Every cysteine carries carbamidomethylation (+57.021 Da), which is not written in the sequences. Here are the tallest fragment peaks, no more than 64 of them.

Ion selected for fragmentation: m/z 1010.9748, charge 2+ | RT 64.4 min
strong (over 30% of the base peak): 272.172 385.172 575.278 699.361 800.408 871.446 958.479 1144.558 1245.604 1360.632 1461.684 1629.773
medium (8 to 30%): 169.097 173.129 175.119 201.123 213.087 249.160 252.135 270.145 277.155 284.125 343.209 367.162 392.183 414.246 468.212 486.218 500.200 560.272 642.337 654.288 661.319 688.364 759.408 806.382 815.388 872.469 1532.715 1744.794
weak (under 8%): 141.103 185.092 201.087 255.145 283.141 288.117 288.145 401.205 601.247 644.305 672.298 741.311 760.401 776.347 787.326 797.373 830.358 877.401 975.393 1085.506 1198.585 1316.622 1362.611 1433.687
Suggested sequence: IYDPATDTWSATGPMAAPR
Confidence: almost certain, 99%
Modified residues: none | Chemical formula: C89H133N23O29S | Calculated mass: 2019.9360 Da | Precursor error: -0.5 ppm | Intensity explained: 79% | Backbone bonds with an ion: 16 of 18 | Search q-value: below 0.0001 | Species: Myxococcus xanthus | Residues whose order the peaks leave open: I1-Y2, P14-M15
Assignments: PA-CO internal 141.103, PA internal 169.097, y(1) 175.119, DP-CO internal 185.092, DP internal 213.087, a(2) 249.160, PAT-H2O internal 252.135, y(2)-NH3 255.145, PAT internal 270.145, y(2) 272.172, b(2) 277.155, DPA internal 284.125, ATD internal 288.117, y(3) 343.209, DPAT internal 385.172, b(3) 392.183, y(4) 414.246, PATDT internal 486.218, b(5) 560.272, y(6) 642.337, b(6) 661.319, PATDTW internal 672.298, y(7) 699.361, b(7) 776.347, y(8) 800.408, y(16)-H2O++ 806.382, y(16)++ 815.388, y(9) 871.446, b(8) 877.401, y(10) 958.479, y(11) 1144.558, y(12) 1245.604, y(13) 1360.632, y(14) 1461.684, y(15) 1532.715, y(16) 1629.773, y(17) 1744.794

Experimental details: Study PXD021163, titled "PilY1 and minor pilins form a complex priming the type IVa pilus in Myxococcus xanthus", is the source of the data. Sample species: Myxococcus xanthus DK 1622. Sample conditions: strain: DK1622 derivative. The proteins were cleaved with trypsin. Data acquired on Q Exactive.